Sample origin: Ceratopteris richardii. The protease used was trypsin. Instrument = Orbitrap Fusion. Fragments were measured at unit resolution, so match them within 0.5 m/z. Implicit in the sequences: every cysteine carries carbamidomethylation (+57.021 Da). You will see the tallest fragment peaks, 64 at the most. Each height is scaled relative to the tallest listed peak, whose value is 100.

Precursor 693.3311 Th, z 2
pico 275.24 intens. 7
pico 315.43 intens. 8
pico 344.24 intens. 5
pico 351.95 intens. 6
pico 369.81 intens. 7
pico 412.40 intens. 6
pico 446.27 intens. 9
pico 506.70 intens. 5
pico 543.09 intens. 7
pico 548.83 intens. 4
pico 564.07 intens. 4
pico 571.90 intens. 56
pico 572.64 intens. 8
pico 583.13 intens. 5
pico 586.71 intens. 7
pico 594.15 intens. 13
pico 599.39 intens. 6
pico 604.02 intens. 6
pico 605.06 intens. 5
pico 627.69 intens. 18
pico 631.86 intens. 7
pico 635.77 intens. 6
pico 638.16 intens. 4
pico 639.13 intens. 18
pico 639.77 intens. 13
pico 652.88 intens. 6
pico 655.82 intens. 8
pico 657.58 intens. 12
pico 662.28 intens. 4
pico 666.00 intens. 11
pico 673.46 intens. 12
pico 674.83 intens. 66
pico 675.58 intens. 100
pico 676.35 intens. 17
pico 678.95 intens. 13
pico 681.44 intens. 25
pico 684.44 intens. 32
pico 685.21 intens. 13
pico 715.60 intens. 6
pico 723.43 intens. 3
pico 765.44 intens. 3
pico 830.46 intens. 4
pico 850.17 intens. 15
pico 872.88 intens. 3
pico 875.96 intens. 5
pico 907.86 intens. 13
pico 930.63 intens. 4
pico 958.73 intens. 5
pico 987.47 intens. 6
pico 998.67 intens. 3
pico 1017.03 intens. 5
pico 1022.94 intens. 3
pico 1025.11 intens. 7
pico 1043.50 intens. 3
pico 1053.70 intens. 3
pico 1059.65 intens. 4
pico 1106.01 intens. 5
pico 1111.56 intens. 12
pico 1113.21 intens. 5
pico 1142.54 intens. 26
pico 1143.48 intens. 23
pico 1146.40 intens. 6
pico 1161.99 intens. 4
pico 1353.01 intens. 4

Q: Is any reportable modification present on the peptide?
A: No, nothing to report.

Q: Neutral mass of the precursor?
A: 1384.648 Da. Working: subtract the proton mass 1.00728 from the m/z, then multiply by 2.

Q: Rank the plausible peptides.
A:
* DQPDSQTPLEAGK [95%]

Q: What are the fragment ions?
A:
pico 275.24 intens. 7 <y3>
pico 315.43 intens. 8 <unknown>
pico 344.24 intens. 5 <unknown>
pico 351.95 intens. 6 <unknown>
pico 369.81 intens. 7 <unknown>
pico 412.40 intens. 6 <unknown>
pico 446.27 intens. 9 <unknown>
pico 506.70 intens. 5 <unknown>
pico 543.09 intens. 7 <b5>
pico 548.83 intens. 4 <unknown>
pico 564.07 intens. 4 <unknown>
pico 571.90 intens. 56 <y11++>
pico 572.64 intens. 8 <unknown>
pico 583.13 intens. 5 <unknown>
pico 586.71 intens. 7 <unknown>
pico 594.15 intens. 13 <unknown>
pico 599.39 intens. 6 <unknown>
pico 604.02 intens. 6 <unknown>
pico 605.06 intens. 5 <unknown>
pico 627.69 intens. 18 <unknown>
pico 631.86 intens. 7 <unknown>
pico 635.77 intens. 6 <y12++>
pico 638.16 intens. 4 <unknown>
pico 639.13 intens. 18 <unknown>
pico 639.77 intens. 13 <unknown>
pico 652.88 intens. 6 <unknown>
pico 655.82 intens. 8 <unknown>
pico 657.58 intens. 12 <unknown>
pico 662.28 intens. 4 <unknown>
pico 666.00 intens. 11 <unknown>
pico 673.46 intens. 12 <unknown>
pico 674.83 intens. 66 <unknown>
pico 675.58 intens. 100 <unknown>
pico 676.35 intens. 17 <unknown>
pico 678.95 intens. 13 <unknown>
pico 681.44 intens. 25 <unknown>
pico 684.44 intens. 32 <p-H2O++>
pico 685.21 intens. 13 <unknown>
pico 715.60 intens. 6 <unknown>
pico 723.43 intens. 3 <unknown>
pico 765.44 intens. 3 <unknown>
pico 830.46 intens. 4 <unknown>
pico 850.17 intens. 15 <unknown>
pico 872.88 intens. 3 <unknown>
pico 875.96 intens. 5 <unknown>
pico 907.86 intens. 13 <unknown>
pico 930.63 intens. 4 <y9>
pico 958.73 intens. 5 <unknown>
pico 987.47 intens. 6 <unknown>
pico 998.67 intens. 3 <unknown>
pico 1017.03 intens. 5 <unknown>
pico 1022.94 intens. 3 <unknown>
pico 1025.11 intens. 7 <unknown>
pico 1043.50 intens. 3 <unknown>
pico 1053.70 intens. 3 <unknown>
pico 1059.65 intens. 4 <unknown>
pico 1106.01 intens. 5 <unknown>
pico 1111.56 intens. 12 <b10>
pico 1113.21 intens. 5 <unknown>
pico 1142.54 intens. 26 <y11>
pico 1143.48 intens. 23 <y11 13C>
pico 1146.40 intens. 6 <unknown>
pico 1161.99 intens. 4 <unknown>
pico 1353.01 intens. 4 <unknown>

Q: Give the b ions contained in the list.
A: b5 and b10.

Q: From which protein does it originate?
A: Uncharacterized protein (KP509_07G019000, A0A8T2UGC0), residues 65 to 77.

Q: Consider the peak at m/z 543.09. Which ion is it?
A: What appears at m/z 543.09 is b5, namely the first 5 residues (DQPDS), charge 1+.